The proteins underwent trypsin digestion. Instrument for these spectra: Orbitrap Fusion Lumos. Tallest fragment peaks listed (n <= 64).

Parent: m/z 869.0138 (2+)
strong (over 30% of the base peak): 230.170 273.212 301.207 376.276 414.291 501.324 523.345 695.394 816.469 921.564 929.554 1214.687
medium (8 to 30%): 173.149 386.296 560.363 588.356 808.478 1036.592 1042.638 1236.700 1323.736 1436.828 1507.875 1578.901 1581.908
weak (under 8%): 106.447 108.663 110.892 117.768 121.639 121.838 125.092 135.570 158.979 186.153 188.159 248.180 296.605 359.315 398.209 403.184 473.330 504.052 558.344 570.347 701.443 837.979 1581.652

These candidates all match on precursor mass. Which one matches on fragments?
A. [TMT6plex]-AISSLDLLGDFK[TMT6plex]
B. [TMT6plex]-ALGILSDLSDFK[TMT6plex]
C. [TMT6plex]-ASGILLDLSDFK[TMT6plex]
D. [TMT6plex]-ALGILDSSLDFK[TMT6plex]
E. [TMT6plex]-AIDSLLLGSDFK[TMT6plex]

Chosen: A ([TMT6plex]-AISSLDLLGDFK[TMT6plex]). Counting the matched b and y ions gives 18 for A, 7 for B, 6 for C, 7 for D and 7 for E.

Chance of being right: 0.99
Annotated peaks: 230.17 [cleaved tag] | 273.21 [a1] | 301.21 [b1] | 376.28 [y1] | 386.30 [a2] | 403.18 [internal-SSLD] | 414.29 [b2] | 473.33 [a3] | 501.32 [b3] | 523.35 [y2] | 560.36 [a4] | 570.35 [b4-H2O] | 588.36 [b4] | 695.39 [y4] | 701.44 [b5] | 808.48 [y5] | 816.47 [b6] | 921.56 [y6] | 929.55 [b7] | 1036.59 [y7] | 1042.64 [b8] | 1214.69 [b10] | 1236.70 [y9] | 1323.74 [y10] | 1436.83 [y11]